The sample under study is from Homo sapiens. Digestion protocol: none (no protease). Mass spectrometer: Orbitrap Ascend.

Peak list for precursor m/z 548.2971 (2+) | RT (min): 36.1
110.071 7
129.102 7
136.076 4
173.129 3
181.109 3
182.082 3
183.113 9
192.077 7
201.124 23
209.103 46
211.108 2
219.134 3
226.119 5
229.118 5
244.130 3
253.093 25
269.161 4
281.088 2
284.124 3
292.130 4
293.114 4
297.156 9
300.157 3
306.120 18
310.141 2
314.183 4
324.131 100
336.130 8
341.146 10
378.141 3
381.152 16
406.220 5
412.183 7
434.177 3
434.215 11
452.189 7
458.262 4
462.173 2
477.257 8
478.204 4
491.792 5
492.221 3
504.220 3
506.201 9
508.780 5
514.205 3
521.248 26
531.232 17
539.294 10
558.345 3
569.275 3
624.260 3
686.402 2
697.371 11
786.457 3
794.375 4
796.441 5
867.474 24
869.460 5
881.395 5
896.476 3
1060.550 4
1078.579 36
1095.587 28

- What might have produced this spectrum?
  EVAVKMKQY (secure, 99%)

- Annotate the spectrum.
  136.076 = imm Y | 182.082 = y1 | 201.124 = a2 | 211.108 = b2-H2O | 229.118 = b2 | 292.130 = y2-H2O | 293.114 = y2-NH3 | 300.157 = b3 | 310.141 = y2 | 539.294 = precursor-H2O^2+ | 569.275 = y4 | 697.371 = y5 | 786.457 = b7 | 796.441 = y6 | 867.474 = y7 | 1095.587 = precursor

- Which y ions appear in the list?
  y1, y2, y4, y5, y6 and y7.